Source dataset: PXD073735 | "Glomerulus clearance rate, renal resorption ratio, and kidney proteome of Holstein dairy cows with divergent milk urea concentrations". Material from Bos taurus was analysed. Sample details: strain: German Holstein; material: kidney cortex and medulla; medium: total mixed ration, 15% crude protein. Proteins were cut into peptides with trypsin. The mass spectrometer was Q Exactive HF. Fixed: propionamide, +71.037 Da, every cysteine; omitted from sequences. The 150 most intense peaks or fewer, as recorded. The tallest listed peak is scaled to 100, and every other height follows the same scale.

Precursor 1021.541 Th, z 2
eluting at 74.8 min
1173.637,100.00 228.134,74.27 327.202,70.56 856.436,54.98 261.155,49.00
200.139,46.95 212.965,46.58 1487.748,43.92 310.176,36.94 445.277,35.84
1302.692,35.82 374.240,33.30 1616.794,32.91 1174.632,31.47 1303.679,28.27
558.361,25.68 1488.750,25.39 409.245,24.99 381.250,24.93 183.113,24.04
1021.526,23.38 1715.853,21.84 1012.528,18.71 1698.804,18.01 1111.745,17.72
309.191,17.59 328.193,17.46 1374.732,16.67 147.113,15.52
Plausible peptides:
1) QVVVEGQEPANFWLALGGK [confident, 99%]
Monoisotopic mass: 2041.0633 Da
Explained intensity: 73%
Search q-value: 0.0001
Organism: Bos taurus
Measured neutral mass: 2041.067 Da
Order taken from the database: Q1-V2, G6-Q7, P9-W13
Fragment assignments: 147.113 -> y1; 200.139 -> a2; 228.134 -> b2; 261.155 -> y3; 309.191 -> b3-H2O; 310.176 -> b3-NH3; 327.202 -> b3; 374.240 -> y4; 409.245 -> b4-NH3; 445.277 -> y5; 558.361 -> y6; 1012.528 -> precursor-H2O++; 1173.637 -> y11; 1174.632 -> y11 isotope; 1302.692 -> y12; 1487.748 -> y14; 1488.750 -> y14 isotope; 1616.794 -> y15; 1715.853 -> y16